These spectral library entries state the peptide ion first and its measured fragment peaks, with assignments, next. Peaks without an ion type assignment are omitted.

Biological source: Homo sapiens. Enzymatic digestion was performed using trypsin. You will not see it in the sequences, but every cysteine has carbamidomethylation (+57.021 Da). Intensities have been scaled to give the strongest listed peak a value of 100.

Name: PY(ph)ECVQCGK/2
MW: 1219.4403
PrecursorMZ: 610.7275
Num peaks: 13
364.159 32 y3
492.228 41 y4
561.737 31 precursor-H3PO4++
591.289 100 y5
601.722 32 precursor-H2O++
602.163 42 a4
602.215 43 precursor-NH3++
630.159 57 b4
701.239 32 a5
729.230 44 b5
862.360 33 y7-H2O
880.368 81 y7
1123.401 35 y8
Est. probability: 98%